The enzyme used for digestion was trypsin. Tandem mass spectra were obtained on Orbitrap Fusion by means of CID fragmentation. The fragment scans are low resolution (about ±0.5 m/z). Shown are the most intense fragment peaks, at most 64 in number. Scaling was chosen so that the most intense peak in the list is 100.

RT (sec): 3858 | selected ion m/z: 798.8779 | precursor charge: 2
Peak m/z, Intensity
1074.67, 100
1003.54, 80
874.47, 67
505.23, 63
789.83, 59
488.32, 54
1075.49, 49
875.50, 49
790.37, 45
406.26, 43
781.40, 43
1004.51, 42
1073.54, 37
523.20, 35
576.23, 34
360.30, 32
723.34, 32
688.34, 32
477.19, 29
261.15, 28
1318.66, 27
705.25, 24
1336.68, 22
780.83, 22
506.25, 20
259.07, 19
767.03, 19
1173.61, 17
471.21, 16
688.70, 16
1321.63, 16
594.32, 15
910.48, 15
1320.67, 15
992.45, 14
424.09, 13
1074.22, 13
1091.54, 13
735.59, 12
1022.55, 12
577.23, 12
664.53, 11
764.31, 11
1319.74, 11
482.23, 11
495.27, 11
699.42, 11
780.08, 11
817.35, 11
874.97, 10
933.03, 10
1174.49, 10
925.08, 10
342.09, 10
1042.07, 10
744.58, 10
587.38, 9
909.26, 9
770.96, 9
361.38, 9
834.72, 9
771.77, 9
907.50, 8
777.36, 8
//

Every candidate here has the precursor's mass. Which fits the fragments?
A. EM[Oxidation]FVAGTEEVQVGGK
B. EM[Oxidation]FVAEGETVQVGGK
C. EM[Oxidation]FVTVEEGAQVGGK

B, EM[Oxidation]FVAEGETVQVGGK. The number of matched b and y ions is 12 for A, 18 for B and 12 for C.

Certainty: very high
Peak annotations:
  261.15 y3
  360.30 y4
  488.32 y5
  587.38 y6
  688.34 y7
  817.35 y8
  874.47 y9
  1003.54 y10
  1074.67 y11
  1173.61 y12
  1320.67 y13
  424.09 b3
  523.20 b4
  594.32 b5
  723.34 b6
  909.26 b8
  1336.68 b12
  259.07 b2-H2O
  406.26 b3-H2O
  505.23 b4-H2O
  576.23 b5-H2O
  705.25 b6-H2O
  992.45 b9-H2O
  1091.54 b10-H2O
  1318.66 b12-H2O
  495.27 a4
  789.83 prec-H2O++
  361.38 y4 isotope
  506.25 b4-H2O isotope
  577.23 b5-H2O isotope
  1004.51 y10 isotope
  1075.49 y11 isotope
  1174.49 y12 isotope
  1319.74 b12-H2O isotope